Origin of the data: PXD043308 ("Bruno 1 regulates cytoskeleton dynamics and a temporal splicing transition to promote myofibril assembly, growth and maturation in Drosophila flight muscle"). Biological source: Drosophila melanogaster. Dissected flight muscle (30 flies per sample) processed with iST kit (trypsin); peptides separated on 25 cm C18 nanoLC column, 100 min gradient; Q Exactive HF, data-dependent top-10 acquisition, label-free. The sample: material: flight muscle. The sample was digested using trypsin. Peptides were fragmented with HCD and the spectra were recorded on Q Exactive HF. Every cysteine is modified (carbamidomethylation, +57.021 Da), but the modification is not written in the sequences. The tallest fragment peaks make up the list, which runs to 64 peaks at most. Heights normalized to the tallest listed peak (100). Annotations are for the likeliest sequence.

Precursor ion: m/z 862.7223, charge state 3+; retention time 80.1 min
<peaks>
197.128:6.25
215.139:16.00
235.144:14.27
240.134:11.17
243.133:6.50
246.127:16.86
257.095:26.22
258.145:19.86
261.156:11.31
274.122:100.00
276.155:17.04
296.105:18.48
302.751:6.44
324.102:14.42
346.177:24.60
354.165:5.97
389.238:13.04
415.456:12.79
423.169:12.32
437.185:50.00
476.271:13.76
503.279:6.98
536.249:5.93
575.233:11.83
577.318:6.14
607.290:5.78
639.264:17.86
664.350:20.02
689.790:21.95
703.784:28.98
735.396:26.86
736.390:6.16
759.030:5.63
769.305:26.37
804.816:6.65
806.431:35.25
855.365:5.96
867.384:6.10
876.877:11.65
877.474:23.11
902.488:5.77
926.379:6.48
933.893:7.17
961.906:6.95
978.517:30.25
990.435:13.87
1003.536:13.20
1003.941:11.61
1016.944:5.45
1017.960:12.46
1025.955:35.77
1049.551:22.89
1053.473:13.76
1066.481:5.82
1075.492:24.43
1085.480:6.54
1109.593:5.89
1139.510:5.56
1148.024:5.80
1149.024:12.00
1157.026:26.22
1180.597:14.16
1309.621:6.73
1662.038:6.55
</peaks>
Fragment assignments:
276.155,y2
389.238,y3
476.271,y4
577.318,y5
664.350,y6
735.396,y7
806.431,y8
877.474,y9
978.517,y10
1049.551,y11
1180.597,y12
1309.621,y13
933.893,y17++
990.435,y18++
1025.955,y19++
1075.492,y20++
1157.026,y21++
274.122,b2
437.185,b3
536.249,b4
607.290,b5
258.145,y2-H2O
1016.944,y19-H2O++
1066.481,y20-H2O++
1148.024,y21-H2O++
246.127,a2
215.139,internal-LE-CO
243.133,internal-LE
296.105,internal-CY-CO
324.102,internal-CY
423.169,internal-CYV
Possible identities:
1. LCYVALDFEQEMATAAASTSLEK and a potassium ion in place of a proton (+37.956 Da), position not fixed by the fragments: very likely, 90%